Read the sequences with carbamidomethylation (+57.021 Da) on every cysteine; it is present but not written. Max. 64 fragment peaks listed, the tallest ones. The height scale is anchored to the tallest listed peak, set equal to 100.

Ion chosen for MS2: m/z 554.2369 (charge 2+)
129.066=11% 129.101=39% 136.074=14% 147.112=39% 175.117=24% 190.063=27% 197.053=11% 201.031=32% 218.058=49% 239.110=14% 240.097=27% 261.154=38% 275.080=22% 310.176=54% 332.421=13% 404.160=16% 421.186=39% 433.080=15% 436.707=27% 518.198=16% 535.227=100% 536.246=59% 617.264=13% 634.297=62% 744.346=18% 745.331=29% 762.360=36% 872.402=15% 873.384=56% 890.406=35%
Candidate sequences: {"GCQQVNCNK": "secure"}
Mass error: -0.4 ppm
Explained intensity: 65%
From protein: Zinc finger CCCH-type antiviral protein 1 (Zc3hav1, Q3UPF5)
Protein positions: 611-619
Matched peaks:
129.066=11% [n/a] 129.101=39% [y1-H2O] 136.074=14% [n/a] 147.112=39% [y1] 175.117=24% [n/a] 190.063=27% [a2] 197.053=11% [n/a] 201.031=32% [n/a] 218.058=49% [b2] 239.110=14% [n/a] 240.097=27% [n/a] 261.154=38% [y2] 275.080=22% [internal NC] 310.176=54% [n/a] 332.421=13% [n/a] 404.160=16% [y3-NH3] 421.186=39% [y3] 433.080=15% [n/a] 436.707=27% [n/a] 518.198=16% [y4-NH3] 535.227=100% [y4] 536.246=59% [n/a] 617.264=13% [y5-NH3] 634.297=62% [y5] 744.346=18% [n/a] 745.331=29% [y6-NH3] 762.360=36% [y6] 872.402=15% [n/a] 873.384=56% [y7-NH3] 890.406=35% [y7]

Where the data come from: organism=Mus musculus. The sample: material: liver; extract: carbamyl-lysine peptide immunoenrichment. Digest: trypsin. Spectra were acquired by HCD fragmentation; the instrument was Orbitrap Fusion Lumos.